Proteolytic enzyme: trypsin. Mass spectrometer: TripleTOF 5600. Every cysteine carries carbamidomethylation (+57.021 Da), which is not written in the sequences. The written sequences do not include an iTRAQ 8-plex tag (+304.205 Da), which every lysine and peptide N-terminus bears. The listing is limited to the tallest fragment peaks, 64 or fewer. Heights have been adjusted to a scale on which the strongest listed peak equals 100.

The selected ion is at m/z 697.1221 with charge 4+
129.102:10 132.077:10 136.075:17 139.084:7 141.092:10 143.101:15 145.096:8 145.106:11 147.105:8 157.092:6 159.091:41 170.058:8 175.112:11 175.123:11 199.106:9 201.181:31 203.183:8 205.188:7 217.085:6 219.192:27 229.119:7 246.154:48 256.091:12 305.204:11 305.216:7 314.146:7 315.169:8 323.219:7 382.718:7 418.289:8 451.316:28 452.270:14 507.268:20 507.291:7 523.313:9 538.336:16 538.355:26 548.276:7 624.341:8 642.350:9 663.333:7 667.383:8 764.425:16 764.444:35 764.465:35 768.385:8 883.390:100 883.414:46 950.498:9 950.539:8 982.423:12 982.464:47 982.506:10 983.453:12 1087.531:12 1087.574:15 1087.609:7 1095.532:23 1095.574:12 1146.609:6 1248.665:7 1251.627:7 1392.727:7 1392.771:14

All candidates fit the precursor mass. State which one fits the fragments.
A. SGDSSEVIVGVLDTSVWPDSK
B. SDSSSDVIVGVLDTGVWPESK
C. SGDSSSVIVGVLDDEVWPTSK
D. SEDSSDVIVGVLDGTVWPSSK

SDSSSDVIVGVLDTGVWPESK, candidate B. Tally of matched b and y ions: 2 for A, 10 for B, 2 for C and 3 for D.

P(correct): 99%
Matched peaks: y1 at 451.316, y2 at 538.355, y3 at 667.383, y4 at 764.444, y4++ at 382.718, y5 at 950.539, b2 at 507.268, b6 at 883.390, b7 at 982.464, b8 at 1095.532, b10 at 1251.627, y18-H2O++ at 1087.574, b4-H2O at 663.333, immonium W at 159.091